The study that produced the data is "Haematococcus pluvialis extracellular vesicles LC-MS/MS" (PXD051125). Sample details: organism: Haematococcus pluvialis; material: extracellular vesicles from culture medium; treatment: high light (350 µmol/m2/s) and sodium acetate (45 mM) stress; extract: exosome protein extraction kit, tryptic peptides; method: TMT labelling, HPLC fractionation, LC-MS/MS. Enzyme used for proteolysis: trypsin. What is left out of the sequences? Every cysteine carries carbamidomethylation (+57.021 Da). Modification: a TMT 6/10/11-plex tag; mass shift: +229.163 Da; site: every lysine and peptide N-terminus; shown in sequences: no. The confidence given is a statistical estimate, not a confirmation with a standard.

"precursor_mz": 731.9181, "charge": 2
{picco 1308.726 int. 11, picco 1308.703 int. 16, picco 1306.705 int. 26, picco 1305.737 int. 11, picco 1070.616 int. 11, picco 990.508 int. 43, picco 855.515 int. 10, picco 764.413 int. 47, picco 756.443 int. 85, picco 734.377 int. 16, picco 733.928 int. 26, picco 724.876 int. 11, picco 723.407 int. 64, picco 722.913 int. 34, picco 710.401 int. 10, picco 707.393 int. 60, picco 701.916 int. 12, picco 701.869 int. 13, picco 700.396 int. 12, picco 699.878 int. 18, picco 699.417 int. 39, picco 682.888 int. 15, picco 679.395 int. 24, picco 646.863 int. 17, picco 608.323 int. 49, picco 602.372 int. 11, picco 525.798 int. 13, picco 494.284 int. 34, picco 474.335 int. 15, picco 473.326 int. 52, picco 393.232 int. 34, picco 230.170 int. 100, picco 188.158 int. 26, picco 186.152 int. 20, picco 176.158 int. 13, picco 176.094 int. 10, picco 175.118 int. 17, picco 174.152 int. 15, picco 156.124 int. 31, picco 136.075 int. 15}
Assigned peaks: [(473.326, "y2 +PK"), (602.372, "y3 +E"), (699.417, "y4 +P"), (756.443, "y5 +G"), (855.515, "y6 +V"), (1070.616, "y8 +TN"), (393.232, "b1 +Y"), (494.284, "b2 +T"), (608.323, "b3 +N"), (707.393, "b4 +V"), (764.413, "b5 +G"), (990.508, "b7 +PE"), (679.395, "a4"), (722.913, "prec-H2O++"), (723.407, "prec-NH3++"), (136.075, "imm Y"), (230.170, "cleaved tag")]
Top hit: YTNVGPEPK 99%
Modifications: only the fixed ones | Backbone bonds with an ion: 7 of 8 | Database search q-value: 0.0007 | Measured neutral mass: 1461.822 Da | Order not shown by the fragments: P8-K9